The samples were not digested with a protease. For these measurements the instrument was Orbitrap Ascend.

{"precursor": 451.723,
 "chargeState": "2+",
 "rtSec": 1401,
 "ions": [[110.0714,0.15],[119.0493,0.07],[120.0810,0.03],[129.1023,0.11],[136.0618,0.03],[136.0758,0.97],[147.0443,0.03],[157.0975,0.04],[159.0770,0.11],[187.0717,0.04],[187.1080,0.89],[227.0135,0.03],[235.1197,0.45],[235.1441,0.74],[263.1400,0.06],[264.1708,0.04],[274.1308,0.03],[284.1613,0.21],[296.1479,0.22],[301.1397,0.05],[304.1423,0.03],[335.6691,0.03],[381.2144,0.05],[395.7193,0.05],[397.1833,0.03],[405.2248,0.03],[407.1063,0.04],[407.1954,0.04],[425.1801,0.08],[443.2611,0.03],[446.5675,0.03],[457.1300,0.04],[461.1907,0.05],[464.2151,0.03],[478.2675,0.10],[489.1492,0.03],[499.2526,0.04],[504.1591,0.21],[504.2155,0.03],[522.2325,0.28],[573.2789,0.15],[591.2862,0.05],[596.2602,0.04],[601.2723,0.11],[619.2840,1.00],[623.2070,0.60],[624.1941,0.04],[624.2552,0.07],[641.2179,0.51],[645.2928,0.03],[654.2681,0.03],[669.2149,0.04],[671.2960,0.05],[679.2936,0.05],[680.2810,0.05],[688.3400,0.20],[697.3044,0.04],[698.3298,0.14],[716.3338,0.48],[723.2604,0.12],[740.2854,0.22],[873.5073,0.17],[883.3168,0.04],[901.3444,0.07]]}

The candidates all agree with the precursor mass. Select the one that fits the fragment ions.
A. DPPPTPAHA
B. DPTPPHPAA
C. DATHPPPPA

Answer: C

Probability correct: 99%
Ion assignments: 110.0714 is immonium H | 159.0770 is a2 | 187.0717 is b2 | 187.1080 is y2 | 284.1613 is y3 | 301.1397 is b6-H2O 2+ | 381.2144 is y4 | 397.1833 is a4 | 407.1954 is b8 2+ | 425.1801 is b4 | 478.2675 is y5 | 522.2325 is b5 | 591.2862 is a6 | 601.2723 is b6-H2O | 619.2840 is b6 | 688.3400 is a7 | 698.3298 is b7-H2O | 716.3338 is b7